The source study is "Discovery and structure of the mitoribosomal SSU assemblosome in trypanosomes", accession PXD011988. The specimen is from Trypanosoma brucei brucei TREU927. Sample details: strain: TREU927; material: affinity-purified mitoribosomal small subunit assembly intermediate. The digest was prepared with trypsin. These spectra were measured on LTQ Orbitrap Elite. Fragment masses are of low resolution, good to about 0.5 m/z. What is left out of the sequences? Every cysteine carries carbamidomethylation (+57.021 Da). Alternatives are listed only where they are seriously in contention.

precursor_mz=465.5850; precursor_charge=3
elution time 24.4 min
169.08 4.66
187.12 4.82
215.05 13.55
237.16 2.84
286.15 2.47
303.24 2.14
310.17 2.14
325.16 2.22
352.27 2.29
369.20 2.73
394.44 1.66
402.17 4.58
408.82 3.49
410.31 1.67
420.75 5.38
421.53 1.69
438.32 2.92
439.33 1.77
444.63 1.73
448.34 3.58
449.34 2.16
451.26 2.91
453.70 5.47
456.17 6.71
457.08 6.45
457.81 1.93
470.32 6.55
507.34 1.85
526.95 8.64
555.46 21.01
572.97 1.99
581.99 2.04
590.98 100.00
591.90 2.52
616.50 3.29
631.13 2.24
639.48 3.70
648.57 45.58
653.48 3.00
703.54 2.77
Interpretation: VDAGLVHLTADGAR
Estimated confidence: very strong
Modified residues: none; Molecular formula: C59H99N19O20; Theoretical neutral mass: 1393.7314 Da; Error: +1.3 ppm; Species: Trypanosoma brucei; Order not fixed by the main ion series: A3-G4, L8-D11, G12-R14
Assignments: y3 303.24 | y7 703.54 | y7^2 352.27 | y8^2 420.75 | y9^2 470.32 | y10^2 526.95 | y12^2 590.98 | y13^2 648.57 | b2 215.05 | b5 456.17 | b4-H2O 325.16 | b5-H2O 438.32 | a2 187.12 | y11^2 or b6 555.46